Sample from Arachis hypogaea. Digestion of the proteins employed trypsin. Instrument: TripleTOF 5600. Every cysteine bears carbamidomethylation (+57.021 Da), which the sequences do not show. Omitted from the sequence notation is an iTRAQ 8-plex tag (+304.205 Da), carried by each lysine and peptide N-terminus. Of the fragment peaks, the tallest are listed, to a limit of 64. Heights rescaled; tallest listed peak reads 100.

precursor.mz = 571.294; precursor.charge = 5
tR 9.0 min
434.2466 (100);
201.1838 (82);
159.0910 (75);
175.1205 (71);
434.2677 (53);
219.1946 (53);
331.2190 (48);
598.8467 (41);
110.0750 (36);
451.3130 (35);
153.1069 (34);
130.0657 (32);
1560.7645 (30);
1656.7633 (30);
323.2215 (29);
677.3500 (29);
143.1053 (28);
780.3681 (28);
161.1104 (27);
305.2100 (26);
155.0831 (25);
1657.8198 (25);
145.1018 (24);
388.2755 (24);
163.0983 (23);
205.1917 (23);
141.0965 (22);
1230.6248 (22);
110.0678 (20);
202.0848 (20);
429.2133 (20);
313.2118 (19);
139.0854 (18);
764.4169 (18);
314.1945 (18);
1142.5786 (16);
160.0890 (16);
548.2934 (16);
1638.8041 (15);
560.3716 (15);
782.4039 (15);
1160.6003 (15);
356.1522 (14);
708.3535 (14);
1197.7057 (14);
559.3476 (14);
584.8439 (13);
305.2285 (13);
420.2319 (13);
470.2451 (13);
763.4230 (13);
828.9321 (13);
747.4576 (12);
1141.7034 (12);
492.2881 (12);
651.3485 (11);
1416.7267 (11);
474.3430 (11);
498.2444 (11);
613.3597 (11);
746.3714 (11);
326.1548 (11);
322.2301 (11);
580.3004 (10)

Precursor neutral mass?
Using (m/z − 1.00728) × 5, the mass is 2851.434 Da.

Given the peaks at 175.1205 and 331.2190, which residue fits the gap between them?
Measured gap 156.0985 versus residue mass 156.1011: a match to arginine (R).

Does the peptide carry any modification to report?
No modification to report.

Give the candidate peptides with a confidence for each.
EWGSKPGSGGAASAQNEAIDRR
Reliability: near certain, 99%

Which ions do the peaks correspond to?
immonium W (159.0910), y1 (175.1205), internal-GSG (202.0848), whole tag (305.2100), y2-H2O (313.2118), y2-NH3 (314.1945), y2 (331.2190), internal-PGSGG (356.1522), y3-NH3 (429.2133), b1 (434.2466), y4 (559.3476), y10++ (580.3004), b5++ (598.8467), y5-NH3 (613.3597), y12++ (651.3485), b3 (677.3500), y14++ (708.3535), b4-H2O (746.3714), b4 (764.4169), y16++ (780.3681), y17++ (828.9321), y10-NH3 (1142.5786), y11 (1230.6248), y17-H2O (1638.8041), y17 (1656.7633)

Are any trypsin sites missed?
The count is 1, after R21.

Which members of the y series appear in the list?
y1, y2, y4, y10, y11, y12, y14, y16 and y17.

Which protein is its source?
Matrin-type domain-containing protein (Ahy_A10g047234, A0A445B1Y4), residues 124 to 145 (not unique: other genes encoding it, 1).